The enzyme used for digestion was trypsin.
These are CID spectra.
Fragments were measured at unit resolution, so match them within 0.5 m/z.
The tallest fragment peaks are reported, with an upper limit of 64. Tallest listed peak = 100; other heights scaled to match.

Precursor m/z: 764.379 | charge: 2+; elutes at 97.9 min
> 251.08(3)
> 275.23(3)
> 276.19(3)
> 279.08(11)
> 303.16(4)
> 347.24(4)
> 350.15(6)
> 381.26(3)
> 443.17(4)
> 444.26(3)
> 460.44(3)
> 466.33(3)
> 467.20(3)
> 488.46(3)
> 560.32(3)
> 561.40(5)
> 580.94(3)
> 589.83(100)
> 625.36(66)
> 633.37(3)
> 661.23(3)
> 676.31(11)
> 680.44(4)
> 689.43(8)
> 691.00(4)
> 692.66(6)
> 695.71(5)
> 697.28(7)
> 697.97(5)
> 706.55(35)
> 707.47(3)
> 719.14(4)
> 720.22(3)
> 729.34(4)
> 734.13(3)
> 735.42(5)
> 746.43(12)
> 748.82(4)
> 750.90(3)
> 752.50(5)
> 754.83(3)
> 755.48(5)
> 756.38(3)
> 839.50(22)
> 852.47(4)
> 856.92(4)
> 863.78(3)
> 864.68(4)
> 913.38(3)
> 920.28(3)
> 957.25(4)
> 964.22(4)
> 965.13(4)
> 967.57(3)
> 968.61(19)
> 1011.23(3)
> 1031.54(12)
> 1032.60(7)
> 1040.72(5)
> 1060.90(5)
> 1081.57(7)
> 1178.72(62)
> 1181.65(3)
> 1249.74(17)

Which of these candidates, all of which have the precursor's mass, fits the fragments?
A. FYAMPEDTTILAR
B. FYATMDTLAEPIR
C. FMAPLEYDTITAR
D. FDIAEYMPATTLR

It is C, FMAPLEYDTITAR. Matches (b and y ions) = 1 for A, 4 for B, 19 for C and 5 for D.

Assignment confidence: secure
Matched peaks: 279.08 b2+; 347.24 y3+; 350.15 b3+; 460.44 y4+; 560.32 b5+; 561.40 y5+; 589.83 y10++; 625.36 y11++; 676.31 y6+; 689.43 b6+; 691.00 y12++; 755.48 precursor-H2O++; 839.50 y7+; 852.47 b7+; 967.57 b8+; 968.61 y8+; 1081.57 y9+; 1178.72 y10+; 1181.65 b10+; 1249.74 y11+